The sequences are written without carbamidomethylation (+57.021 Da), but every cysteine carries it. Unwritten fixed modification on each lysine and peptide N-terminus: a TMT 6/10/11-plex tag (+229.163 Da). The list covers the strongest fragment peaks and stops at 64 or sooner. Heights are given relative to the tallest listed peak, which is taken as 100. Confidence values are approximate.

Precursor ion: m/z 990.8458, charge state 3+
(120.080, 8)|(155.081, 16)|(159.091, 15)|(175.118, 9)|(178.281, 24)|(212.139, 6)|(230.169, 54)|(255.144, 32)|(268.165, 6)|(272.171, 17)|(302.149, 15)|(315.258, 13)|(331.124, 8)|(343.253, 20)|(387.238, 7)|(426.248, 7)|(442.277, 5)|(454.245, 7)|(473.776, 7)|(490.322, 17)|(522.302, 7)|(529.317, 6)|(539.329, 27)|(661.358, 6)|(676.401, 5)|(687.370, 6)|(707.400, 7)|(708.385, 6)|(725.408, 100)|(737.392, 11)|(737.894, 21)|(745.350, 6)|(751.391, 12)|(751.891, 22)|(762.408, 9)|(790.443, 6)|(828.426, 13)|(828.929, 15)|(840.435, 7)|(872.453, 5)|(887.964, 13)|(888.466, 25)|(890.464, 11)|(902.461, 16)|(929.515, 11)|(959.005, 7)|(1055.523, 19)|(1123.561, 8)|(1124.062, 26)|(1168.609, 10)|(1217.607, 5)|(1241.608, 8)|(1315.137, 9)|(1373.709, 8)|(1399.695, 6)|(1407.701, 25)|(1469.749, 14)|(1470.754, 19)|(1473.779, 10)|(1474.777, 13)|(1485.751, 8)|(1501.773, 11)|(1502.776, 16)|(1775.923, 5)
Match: LFWNRPSGGAGEPGFISQDWPGLPR
Confidence: 0.99
Other contenders: none close
Modified residues: only the fixed ones; Chemical formula: C135[13C]4H201N36[15N]O36; Monoisotopic mass: 2969.5140 Da; Precursor error: +0.5 ppm; Matched intensity: 68%; Bond coverage: 16 of 24; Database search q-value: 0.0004; Protein match: Homeobox protein SEBOX (VTN, A0A8I3N567); Protein positions: 313-337; Neutral mass: 2969.516 Da
Fragment ions:
y(6) 725.408
cleaved tag 230.169
y(2)-NH3 255.144
y(5) 539.329
b(12)^2+ isotope 751.891
b(1) 343.253
y(13) isotope 1470.754
y(9) 1055.523
y(2) 272.171
b(2) 490.322
b(12) isotope 1502.776
internal PG 155.081
b(14)^2+ isotope 828.929
imm(W) 159.091
internal PGF 302.149
y(13) 1469.749
b(14)^2+ 828.426
a(12) isotope 1474.777
a(1) 315.258
b(12)^2+ 751.391
b(12) 1501.773
b(5)-NH3 929.515
y(10) 1168.609
a(12) 1473.779
y(1) 175.118
internal SQD 331.124
prec^2+ 1485.751
imm(F) 120.080
b(19)^2+ 1123.561
internal WPGL 454.245
b(5)^2+ 473.776
y(7) 840.435
b(6)^2+ 522.302
y(6)-NH3 708.385
b(4) 790.443
internal PGL 268.165
b(3) 676.401
y(4) 442.277

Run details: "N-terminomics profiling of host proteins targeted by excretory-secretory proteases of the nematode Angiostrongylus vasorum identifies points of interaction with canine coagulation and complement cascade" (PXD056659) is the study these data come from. Species listed for the study: Canis lupus familiaris and Angiostrongylus vasorum. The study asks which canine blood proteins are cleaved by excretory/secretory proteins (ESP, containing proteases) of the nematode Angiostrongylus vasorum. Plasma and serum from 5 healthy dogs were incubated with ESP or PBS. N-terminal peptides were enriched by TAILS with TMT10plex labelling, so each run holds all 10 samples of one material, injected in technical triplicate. Experimental condition: material: plasma (citrate); health: healthy; tmt channels: Angiostrongylus vasorum ESP-treated and PBS control, 5 dogs each; extract: post-polymer N-terminal peptides (TAILS). Digestion of the proteins employed trypsin. Run on Orbitrap Fusion Lumos, fragmented with HCD.